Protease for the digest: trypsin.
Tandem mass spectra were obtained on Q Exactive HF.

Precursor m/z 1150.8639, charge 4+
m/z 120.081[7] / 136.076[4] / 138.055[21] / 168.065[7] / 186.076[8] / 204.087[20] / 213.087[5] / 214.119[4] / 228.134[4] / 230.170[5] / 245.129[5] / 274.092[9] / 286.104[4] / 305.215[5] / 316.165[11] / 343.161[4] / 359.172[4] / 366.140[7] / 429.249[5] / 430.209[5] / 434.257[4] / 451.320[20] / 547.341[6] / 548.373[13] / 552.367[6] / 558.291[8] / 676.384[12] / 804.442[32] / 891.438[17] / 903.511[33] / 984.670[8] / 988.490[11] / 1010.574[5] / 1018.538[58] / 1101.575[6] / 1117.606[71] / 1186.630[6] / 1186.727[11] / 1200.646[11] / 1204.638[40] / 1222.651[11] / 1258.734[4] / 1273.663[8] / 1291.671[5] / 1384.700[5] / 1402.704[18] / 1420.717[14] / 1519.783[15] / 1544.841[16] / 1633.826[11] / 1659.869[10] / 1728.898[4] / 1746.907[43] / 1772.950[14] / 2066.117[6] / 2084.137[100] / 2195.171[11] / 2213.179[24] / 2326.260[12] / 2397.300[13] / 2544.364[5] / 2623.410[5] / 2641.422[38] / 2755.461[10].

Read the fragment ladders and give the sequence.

Neutral precursor mass: 4599.426 Da, from m/z 1150.8639 at charge 4+.

y-ion ladder, read starting at the C-terminus, from H2O plus a proton (19.018):
y1 451.320: +432.302 = K(+304.21)
y3 984.670: +533.350 = tentatively K(+304.21) + T, order unknown
y5 1186.727: +202.057 = tentatively D + S, order unknown
y(n) 1544.841: +358.114 = a gap (residues unknown)
y(n) 1659.869: +115.028 = D
y(n) 1772.950: +113.081 = L/I
y(n) 2084.137: +311.187 = a gap (residues unknown)
y(n) 2213.179: +129.042 = E
y(n) 2326.260: +113.081 = L/I
y(n) 2397.300: +71.040 = A
y(n) 2544.364: +147.064 = F
y(n) 2641.422: +97.058 = P
y(n) 2755.461: +114.039 = N
Interval from the last y ion to the full peptide (MH+): 1844.97 = a gap (residues unknown)

b ladder, starting at 1.007 for a proton, read from the N-terminus:
b1 434.257: +433.250 = E with the terminal +304.21
b2 547.341: +113.084 = L/I
b3 676.384: +129.043 = E
b4 804.442: +128.058 = Q
b5 903.511: +99.069 = V
b6 1018.538: +115.027 = D
b7 1117.606: +99.068 = V
b8 1204.638: +87.032 = S
b9 1291.671: +87.033 = S
b10 1420.717: +129.046 = E
b11 1519.783: +99.066 = V
b12 1633.826: +114.043 = N
b13 1746.907: +113.081 = L/I

Given the precursor mass, the b ion at 1746.907 and the y ion at 2755.461 break bonds that are 99.07 apart: V

These steps get as far as [+304.2071]-ELEQVDVSSEVNLVNPFALE(311.187 Da)LD(358.114 Da)(202.057 Da)(533.350 Da)K[+304.2071], leaving the gaps open. I and L are not distinguished.

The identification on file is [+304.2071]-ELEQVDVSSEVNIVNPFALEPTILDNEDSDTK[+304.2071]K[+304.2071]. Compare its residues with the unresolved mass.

PTI weighs 311.185, for the gap of 311.187.
NED weighs 358.112, for the gap of 358.114.
SD weighs 202.059, for the gap of 202.057.
TK[+304.2071] weighs 533.350, for the gap of 533.350.
Whole peptide: calculated 4599.426 Da, measured 4599.426.

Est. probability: 99%
Fragment assignments: 451.320 -> y1; 984.670 -> y3; 1186.727 -> y5; 1544.841 -> y8; 1659.869 -> y9; 1772.950 -> y10; 2084.137 -> y13; 2213.179 -> y14; 2326.260 -> y15; 2397.300 -> y16; 2544.364 -> y17; 2641.422 -> y18; 2755.461 -> y19; 434.257 -> b1; 547.341 -> b2; 676.384 -> b3; 804.442 -> b4; 903.511 -> b5; 1018.538 -> b6; 1117.606 -> b7; 1204.638 -> b8; 1291.671 -> b9; 1420.717 -> b10; 1519.783 -> b11; 1633.826 -> b12; 1746.907 -> b13; 2066.117 -> y13-H2O; 2195.171 -> y14-H2O; 2623.410 -> y18-H2O; 1186.630 -> b8-H2O; 1273.663 -> b9-H2O; 1402.704 -> b10-H2O; 1728.898 -> b13-H2O; 214.119 -> int VN; 228.134 -> int QV; 245.129 -> int PF; 316.165 -> int PFA; 343.161 -> int QVD; 359.172 -> int NPF; 429.249 -> int PFAL; 430.209 -> int NPFA; 558.291 -> int PFALE; 120.081 -> immonium F; 305.215 -> cleaved tag